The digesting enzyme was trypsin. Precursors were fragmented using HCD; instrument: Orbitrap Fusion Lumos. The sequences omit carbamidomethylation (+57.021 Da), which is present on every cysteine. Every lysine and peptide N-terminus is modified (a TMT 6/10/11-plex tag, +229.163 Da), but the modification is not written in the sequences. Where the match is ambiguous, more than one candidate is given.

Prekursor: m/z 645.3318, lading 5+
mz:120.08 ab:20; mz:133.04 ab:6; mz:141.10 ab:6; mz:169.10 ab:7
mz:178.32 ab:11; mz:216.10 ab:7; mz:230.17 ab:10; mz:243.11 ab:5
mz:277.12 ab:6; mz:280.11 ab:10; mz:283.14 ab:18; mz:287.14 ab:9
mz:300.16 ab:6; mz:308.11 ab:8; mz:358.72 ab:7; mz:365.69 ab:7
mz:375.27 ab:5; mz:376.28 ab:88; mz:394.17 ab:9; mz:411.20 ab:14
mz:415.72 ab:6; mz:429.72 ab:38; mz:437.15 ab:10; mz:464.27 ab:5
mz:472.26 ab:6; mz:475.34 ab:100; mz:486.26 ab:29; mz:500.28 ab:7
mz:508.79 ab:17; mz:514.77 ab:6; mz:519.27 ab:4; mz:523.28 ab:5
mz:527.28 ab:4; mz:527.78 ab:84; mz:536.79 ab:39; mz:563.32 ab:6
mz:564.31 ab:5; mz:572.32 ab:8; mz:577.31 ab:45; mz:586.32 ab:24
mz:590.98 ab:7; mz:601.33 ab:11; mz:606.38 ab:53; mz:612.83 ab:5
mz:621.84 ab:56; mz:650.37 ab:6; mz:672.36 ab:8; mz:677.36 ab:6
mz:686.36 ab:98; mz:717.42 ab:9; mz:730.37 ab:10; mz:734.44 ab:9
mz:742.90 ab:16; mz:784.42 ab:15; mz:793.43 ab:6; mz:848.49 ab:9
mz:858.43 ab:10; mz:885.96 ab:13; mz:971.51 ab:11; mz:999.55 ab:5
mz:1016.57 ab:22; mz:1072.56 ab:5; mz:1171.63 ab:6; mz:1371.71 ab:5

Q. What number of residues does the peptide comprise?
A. A total of 24 residues.

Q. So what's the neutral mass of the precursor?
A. Using (m/z − 1.00728) × 5, the mass is 3221.623 Da.

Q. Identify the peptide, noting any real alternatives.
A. AYHEQLTVAEITNACFEPANQMVK
Posterior probability: 99%
Runners-up: nothing close

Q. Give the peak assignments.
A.
120.08: immonium F
133.04: immonium C(cam)
141.10: internal PA-28
169.10: internal PA
216.10: internal TN
230.17: tag ion
243.11: internal NQ
277.12: internal FE
280.11: internal CF-28
283.14: internal PAN
287.14: internal TNA
308.11: internal CF
365.69: b4^2
376.28: y1
411.20: internal PANQ
429.72: b5^2
437.15: internal CFE
464.27: b2
475.34: y2
486.26: b6^2
500.28: y7-17^2
508.79: y7^2
527.78: b7-18^2
536.79: b7^2
564.31: y8-18^2
577.31: b8-18^2
586.32: b8^2
601.33: b3
606.38: y3
612.83: b9-18^2
621.84: b9^2
677.36: b10-18^2
686.36: b10^2
717.42: y4-17
730.37: b4
734.44: y4
742.90: b11^2
784.42: b12-18^2
793.43: b12^2
848.49: y5
858.43: b5
885.96: b14^2
971.51: b6
999.55: y7-17
1016.57: y7
1072.56: b7
1171.63: b8
1371.71: b10

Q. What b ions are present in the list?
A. b2, b3, b4, b5, b6, b7, b8, b9, b10, b11, b12 and b14.

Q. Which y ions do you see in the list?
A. y1, y2, y3, y4, y5 and y7.

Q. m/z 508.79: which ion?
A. m/z 508.79 corresponds to y7^2, i.e. the last 7 residues (PANQMVK), charge 2+.